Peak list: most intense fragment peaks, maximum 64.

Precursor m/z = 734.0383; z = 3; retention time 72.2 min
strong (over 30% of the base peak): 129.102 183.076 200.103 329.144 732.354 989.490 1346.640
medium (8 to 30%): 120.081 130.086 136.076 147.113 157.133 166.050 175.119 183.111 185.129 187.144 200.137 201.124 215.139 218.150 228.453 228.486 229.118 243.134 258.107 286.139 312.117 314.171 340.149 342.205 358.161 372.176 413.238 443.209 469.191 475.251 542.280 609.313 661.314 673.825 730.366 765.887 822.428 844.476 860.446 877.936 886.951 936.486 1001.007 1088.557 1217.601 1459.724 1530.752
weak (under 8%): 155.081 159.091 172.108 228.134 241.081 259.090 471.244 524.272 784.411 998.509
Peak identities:
147.11: y1
218.15: y2
475.25: y4
661.31: y6
732.35: y7
860.45: y8
989.49: y9
1088.56: y10
1217.60: y11
1346.64: y12
673.83: y12++
1459.72: y13
730.37: y13++
1530.75: y14
765.89: y14++
822.43: y15++
886.95: y16++
936.49: y17++
1001.01: y18++
200.10: b2
329.14: b3
129.10: y1-H2O
130.09: y1-NH3
201.12: y2-NH3
877.94: y16-H2O++
183.08: b2-NH3
312.12: b3-NH3
172.11: a2
157.13: int(LA-CO)
185.13: int(LA)
215.14: int(EL-CO)
229.12: int(EV)
243.13: int(EL)
258.11: int(QE)
314.17: int(ELA)
340.15: int(EVE-H2O)
342.21: int(VEL)
358.16: int(EVE)
372.18: int(LEE)
413.24: int(VELA)
471.24: int(EVEL)
Matches:
1. AQEVELALEEVEKAGEEQAK [very strong, 99%]
Modifications: none | Monoisotopic mass: 2199.0907 Da | Error: +1.1 ppm | Explained intensity: 78% | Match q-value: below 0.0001 | Organism: Homo sapiens | Precursor neutral mass: 2199.093 Da | Residues the ladder does not order: A1-Q2, G15-E16, E17-Q18

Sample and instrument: Taxon: Homo sapiens. Experimental condition: strain: HEK-293T; material: nuclear extract; extract: mNeonGreen-Trap immunoprecipitation. The proteins had been digested by trypsin. Setup: Orbitrap Exploris 480, HCD.